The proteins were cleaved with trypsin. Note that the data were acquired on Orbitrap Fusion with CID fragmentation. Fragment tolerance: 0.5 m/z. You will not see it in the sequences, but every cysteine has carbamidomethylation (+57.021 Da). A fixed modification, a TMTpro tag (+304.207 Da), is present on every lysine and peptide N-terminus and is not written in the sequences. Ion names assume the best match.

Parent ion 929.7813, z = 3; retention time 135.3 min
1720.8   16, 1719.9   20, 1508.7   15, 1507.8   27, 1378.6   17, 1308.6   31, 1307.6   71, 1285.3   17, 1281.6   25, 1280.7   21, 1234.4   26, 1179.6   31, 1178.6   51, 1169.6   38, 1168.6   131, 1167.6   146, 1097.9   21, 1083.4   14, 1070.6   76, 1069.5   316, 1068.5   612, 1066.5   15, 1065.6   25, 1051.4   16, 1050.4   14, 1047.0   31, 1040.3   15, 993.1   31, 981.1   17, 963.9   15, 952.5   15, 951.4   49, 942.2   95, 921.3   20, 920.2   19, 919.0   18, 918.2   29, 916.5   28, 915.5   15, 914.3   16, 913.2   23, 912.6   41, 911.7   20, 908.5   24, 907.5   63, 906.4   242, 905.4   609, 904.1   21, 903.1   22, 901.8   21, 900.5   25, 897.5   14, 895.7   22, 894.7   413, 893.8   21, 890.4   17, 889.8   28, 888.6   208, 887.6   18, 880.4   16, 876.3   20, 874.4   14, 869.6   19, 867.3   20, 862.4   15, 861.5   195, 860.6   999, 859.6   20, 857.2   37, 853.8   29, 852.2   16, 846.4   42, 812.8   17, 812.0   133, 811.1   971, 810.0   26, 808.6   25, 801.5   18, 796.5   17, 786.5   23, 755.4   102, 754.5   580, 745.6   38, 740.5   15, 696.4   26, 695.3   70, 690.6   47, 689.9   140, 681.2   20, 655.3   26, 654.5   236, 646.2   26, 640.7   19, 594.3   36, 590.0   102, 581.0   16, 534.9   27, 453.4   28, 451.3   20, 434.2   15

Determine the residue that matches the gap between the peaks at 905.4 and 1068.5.
It works out to 163.1, which fits tyrosine (Y) (residue mass 163.1).

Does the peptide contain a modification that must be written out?
None to report.

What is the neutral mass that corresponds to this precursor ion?
That works out to 2786.322 Da: (m/z − 1.00728) × 3.

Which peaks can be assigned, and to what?
594.3 is y_5, 695.3 is y_6 +T, 905.4 is y_8 +PI, 1068.5 is y_9 +Y, 534.9 is y_9^2, 1167.6 is y_10 +V, 1280.7 is y_11 +I, 951.4 is b_6, 1065.6 is b_7 +N, 1178.6 is b_8 +L, 590.0 is b_8^2, 1307.6 is b_9 +E, 654.5 is b_9^2, 689.9 is b_10^2 +A, 1507.8 is b_11 +E, 754.5 is b_11^2, 811.1 is b_12^2 +I, 1719.9 is b_13 +V, 860.6 is b_13^2, 942.2 is b_14^2 +Y, 1047.0 is b_16^2 +PI, 906.4 is y_8 13C, 952.5 is b_6 13C, 1066.5 is b_7 13C, 1069.5 is y_9 13C, 1168.6 is y_10 13C, 1179.6 is b_8 13C, 1308.6 is b_9 13C, 1508.7 is b_11 13C, 1720.8 is b_13 13C

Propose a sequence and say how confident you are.
1. MAEEGENLEAEIVYPITCGDSR (secure, 99%)

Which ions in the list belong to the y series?
y5, y6, y8, y9, y10 and y11.

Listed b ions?
b6, b7, b8, b9, b10, b11, b12, b13, b14 and b16.